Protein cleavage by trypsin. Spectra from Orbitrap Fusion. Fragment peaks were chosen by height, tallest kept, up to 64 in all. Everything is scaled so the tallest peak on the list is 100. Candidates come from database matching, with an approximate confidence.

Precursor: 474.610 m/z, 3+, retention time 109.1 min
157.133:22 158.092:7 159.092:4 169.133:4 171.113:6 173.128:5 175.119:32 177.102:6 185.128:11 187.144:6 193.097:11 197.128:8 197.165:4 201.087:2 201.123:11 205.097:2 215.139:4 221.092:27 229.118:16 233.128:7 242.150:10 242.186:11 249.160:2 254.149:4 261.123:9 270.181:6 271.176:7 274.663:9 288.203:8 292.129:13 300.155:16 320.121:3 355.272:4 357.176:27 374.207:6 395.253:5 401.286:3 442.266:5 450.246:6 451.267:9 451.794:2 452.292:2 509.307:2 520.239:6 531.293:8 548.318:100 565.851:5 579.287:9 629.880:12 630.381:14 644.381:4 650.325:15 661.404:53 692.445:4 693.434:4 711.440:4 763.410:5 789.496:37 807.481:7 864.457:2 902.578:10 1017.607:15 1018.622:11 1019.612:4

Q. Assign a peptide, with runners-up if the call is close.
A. YGALDIKLPYLR
Confidence in the match: 99%

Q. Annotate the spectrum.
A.
157.13  int. AL-CO
158.09  y(1)-NH3
175.12  y(1)
185.13  int. AL
193.10  a(2)
201.12  int. LD-CO
221.09  b(2)
229.12  int. LD
233.13  int. PY-CO
242.15  int. GAL
242.19  int. IK
261.12  int. PY
271.18  y(2)-NH3
274.66  y(4)²⁺
288.20  y(2)
292.13  b(3)
300.16  int. ALD
355.27  int. IKL
357.18  int. GALD
374.21  int. LPY
395.25  y(6)²⁺
451.27  y(3)
451.79  y(7)²⁺
452.29  y(7)²⁺ M+1
509.31  y(8)²⁺
520.24  b(5)
531.29  y(4)-NH3
548.32  y(4)
565.85  y(9)²⁺
629.88  y(11)²⁺
630.38  y(11)²⁺ M+1
644.38  y(5)-NH3
661.40  y(5)
789.50  y(6)
902.58  y(7)
1017.61  y(8)

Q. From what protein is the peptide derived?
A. Alkyl hydroperoxide reductase C (SPO3383, Q5LN29, Ruegeria pomeroyi), residues 200 to 211.

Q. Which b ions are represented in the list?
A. b2, b3 and b5.